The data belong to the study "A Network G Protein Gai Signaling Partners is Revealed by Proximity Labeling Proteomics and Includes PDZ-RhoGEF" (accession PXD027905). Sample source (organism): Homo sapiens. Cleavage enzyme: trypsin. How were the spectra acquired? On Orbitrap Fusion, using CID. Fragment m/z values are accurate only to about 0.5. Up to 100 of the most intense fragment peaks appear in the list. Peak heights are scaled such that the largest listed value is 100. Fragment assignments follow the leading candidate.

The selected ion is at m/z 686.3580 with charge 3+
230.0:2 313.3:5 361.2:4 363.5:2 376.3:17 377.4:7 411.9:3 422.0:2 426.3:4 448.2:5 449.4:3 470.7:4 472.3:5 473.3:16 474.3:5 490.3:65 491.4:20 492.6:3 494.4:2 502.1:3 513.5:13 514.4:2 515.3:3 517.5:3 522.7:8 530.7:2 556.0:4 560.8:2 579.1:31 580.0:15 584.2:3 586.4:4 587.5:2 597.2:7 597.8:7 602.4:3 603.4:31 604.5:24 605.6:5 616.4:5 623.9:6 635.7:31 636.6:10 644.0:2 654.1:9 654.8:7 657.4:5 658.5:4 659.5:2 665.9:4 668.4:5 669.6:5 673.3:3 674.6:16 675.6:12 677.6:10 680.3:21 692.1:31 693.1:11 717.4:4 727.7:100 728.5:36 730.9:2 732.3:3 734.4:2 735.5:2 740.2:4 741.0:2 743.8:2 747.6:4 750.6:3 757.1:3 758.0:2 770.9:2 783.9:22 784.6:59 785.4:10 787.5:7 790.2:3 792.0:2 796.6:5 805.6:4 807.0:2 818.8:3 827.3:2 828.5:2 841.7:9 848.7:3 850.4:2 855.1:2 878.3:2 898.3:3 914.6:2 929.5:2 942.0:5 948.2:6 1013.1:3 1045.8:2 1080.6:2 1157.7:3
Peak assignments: y3 at 361.2, y5 at 579.1, y6 at 680.3, y7 at 827.3, b5 at 747.6, y5+i at 580.0
Assignment: [TMT6plex]-FAADIISVLAM[Oxidation]TMSGER
Confidence in the match: 90%
PTMs: a TMT 6/10/11-plex tag on the N-terminus and oxidation on M11; Molecular formula: C86[13C]4H150N21[15N]O28S2; Share of listed intensity explained: 9%; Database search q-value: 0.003; Organism: Homo sapiens; Measured neutral mass: 2056.052 Da